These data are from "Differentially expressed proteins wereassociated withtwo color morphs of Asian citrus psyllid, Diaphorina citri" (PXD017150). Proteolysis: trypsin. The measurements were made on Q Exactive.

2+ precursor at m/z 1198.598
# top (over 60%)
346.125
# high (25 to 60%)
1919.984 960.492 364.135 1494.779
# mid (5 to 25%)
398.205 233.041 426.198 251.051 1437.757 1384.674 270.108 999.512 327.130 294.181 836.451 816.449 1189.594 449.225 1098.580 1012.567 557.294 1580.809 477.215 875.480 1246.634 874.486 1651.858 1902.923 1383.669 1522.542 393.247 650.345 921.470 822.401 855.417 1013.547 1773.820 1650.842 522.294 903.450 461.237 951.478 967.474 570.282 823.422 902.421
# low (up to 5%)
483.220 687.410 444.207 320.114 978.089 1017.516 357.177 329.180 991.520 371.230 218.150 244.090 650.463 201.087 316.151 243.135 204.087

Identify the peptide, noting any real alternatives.
C(+45.99)TLIPGDGVGPELVYSVQEVFK
Match probability: 99%

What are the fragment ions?
233.041 b2-H2O+; 243.135 internal EL; 251.051 b2+; 270.108 internal PGD; 294.181 y2+; 327.130 internal PGDG; 346.125 b3-H2O+; 357.177 internal VQE; 364.135 b3+; 393.247 y3+; 426.198 internal PGDGV; 444.207 internal SVQE; 449.225 a4+; 477.215 b4+; 483.220 internal PGDGVG; 522.294 y4+; 650.345 y5+; 836.451 y7+; 902.421 b9+; 903.450 y17-NH3++; 951.478 y18-H2O++; 960.492 y18++; 999.512 y8+; 1098.580 y9+; 1189.594 precursor-H2O++; 1437.757 y12+; 1494.779 y13+; 1650.842 y15+; 1651.858 y15+ M+1; 1902.923 y18-NH3+; 1919.984 y18+

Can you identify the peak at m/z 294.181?
Assignment for m/z 294.181: y2+, i.e. the last 2 residues (FK), charge 1+.

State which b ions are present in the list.
b2, b3, b4 and b9.

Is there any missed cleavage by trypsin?
No, none.

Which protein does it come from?
Isocitrate dehydrogenase [NAD] subunit, mitochondrial (LOC103514456, A0A1S3DA33), residues 46 to 67.